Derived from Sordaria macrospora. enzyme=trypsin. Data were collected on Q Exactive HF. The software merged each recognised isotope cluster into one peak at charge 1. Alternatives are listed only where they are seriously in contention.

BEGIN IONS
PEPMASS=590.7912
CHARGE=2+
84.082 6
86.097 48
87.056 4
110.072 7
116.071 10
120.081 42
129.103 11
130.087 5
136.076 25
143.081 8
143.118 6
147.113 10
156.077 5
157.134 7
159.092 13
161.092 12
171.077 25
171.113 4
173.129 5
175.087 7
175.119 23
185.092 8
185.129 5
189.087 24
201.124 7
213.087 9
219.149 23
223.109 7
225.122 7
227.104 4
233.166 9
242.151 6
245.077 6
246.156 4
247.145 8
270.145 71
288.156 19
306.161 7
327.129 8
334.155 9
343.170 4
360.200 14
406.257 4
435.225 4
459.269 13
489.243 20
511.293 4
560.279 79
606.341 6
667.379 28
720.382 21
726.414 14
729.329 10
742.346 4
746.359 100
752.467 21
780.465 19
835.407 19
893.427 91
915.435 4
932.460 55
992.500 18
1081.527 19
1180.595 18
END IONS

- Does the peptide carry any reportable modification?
  None.

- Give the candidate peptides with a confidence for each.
  - STVFWAENAR (very high, 99%)

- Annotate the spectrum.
  87.056 is immonium N | 120.081 is immonium F | 159.092 is immonium W | 161.092 is a2 | 171.077 is b2-H2O | 173.129 is TV-CO internal | 175.119 is y1 | 189.087 is b2 | 201.124 is TV internal | 219.149 is VF-CO internal | 246.156 is y2 | 247.145 is VF internal | 270.145 is b3-H2O | 288.156 is b3 | 306.161 is FW-CO internal | 334.155 is FW internal | 343.170 is y3-NH3 | 360.200 is y3 | 435.225 is b4 | 489.243 is y4 | 560.279 is y5 | 729.329 is y6-NH3 | 746.359 is y6 | 893.427 is y7 | 992.500 is y8